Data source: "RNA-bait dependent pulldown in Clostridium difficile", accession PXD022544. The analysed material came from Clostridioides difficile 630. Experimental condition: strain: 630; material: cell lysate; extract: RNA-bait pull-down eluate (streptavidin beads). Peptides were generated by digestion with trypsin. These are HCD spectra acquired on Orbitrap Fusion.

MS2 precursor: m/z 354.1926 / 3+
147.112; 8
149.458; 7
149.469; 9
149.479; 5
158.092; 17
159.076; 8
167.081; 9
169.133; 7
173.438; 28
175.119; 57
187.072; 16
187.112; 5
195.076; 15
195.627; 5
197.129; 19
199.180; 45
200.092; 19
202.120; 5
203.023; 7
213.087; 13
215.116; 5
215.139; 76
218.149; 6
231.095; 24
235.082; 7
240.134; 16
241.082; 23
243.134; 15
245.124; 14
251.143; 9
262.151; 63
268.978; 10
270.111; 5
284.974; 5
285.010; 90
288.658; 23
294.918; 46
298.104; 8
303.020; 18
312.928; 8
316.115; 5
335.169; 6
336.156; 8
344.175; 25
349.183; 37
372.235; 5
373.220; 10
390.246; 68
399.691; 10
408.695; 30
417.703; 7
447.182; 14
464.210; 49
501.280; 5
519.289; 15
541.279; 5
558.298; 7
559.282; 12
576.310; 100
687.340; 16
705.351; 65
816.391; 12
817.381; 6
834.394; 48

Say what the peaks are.
175.119: y1 +R | 262.151: y2 +S | 390.246: y3 +K | 195.627: y3++ | 519.289: y4 +E | 576.310: y5 +G | 288.658: y5++ | 705.351: y6 +E | 834.394: y7 +E | 417.703: y7++ | 158.092: y1-NH3 | 245.124: y2-NH3 | 372.235: y3-H2O | 373.220: y3-NH3 | 187.112: y3-NH3++ | 501.280: y4-H2O | 251.143: y4-H2O++ | 558.298: y5-H2O | 559.282: y5-NH3 | 687.340: y6-H2O | 344.175: y6-H2O++ | 816.391: y7-H2O | 408.695: y7-H2O++ | 199.180: a2 | 159.076: int(EG-CO) | 187.072: int(EG) | 215.139: int(IE-CO) | 243.134: int(IE) | 298.104: int(EEG-H2O) | 316.115: int(EEG)

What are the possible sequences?
  LIEEGEKSR 99%

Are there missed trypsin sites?
Yes, 1; the enzyme did not cut after K7.